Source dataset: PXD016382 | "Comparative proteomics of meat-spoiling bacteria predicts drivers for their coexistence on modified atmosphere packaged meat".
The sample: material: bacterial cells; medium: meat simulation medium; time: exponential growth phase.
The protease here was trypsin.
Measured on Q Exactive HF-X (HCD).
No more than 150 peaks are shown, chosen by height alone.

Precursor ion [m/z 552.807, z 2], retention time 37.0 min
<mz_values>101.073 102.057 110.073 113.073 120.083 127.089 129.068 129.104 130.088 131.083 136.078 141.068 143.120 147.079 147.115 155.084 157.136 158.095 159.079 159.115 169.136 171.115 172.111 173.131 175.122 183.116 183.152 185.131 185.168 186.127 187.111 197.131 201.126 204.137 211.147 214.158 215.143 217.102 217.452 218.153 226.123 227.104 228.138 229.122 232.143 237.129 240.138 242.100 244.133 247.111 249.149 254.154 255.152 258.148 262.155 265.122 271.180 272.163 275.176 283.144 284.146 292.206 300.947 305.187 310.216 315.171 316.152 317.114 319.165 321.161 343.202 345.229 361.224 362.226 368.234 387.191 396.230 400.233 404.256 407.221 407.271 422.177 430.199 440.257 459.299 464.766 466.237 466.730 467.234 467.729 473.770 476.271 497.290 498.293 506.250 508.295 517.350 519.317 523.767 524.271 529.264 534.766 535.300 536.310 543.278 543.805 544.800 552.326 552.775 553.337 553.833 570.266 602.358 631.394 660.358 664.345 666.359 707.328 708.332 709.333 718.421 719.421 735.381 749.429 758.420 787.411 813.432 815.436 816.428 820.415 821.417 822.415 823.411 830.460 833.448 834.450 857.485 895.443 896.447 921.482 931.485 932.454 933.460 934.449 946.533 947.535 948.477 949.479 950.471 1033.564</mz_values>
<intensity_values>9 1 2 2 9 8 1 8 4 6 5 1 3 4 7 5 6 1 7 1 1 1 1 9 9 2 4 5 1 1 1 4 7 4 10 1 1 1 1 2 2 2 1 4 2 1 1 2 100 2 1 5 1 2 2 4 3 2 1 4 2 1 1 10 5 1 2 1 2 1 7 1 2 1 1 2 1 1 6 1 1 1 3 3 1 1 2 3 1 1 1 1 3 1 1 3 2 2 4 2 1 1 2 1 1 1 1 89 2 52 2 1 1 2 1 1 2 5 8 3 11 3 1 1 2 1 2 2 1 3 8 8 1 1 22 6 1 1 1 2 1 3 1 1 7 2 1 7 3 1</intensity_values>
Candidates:
  ASLDSNIVSAK 99%
Mods: none
Elemental formula: C46H81N13O18
Share of listed intensity explained: 20%
Cleavages seen: 8 of 10
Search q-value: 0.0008
Taxon: Brochothrix thermosphacta
Measured neutral mass: 1103.599 Da
Order not shown by the fragments: S5-I7
Ions assigned:
147.115: y1 +K
218.153: y2 +A
305.187: y3 +S
404.256: y4 +V
718.421: y7 +SNI
833.448: y8 +D
946.533: y9 +L
473.770: y9++
1033.564: y10 +S
159.079: b2 +AS
272.163: b3 +L
387.191: b4 +D
129.104: y1-H2O
130.088: y1-NH3
201.126: y2-NH3
815.436: y8-H2O
816.428: y8-NH3
464.766: y9-H2O++
141.068: b2-H2O
254.154: b3-H2O
570.266: b6-H2O
131.083: a2
543.805: prec-H2O++
240.138: int VSA-H2O
258.148: int VSA
315.171: int SNI
316.152: int SLD
317.114: int DSN
430.199: int LDSN
719.421: y7 isotope
834.450: y8 isotope
947.535: y9 isotope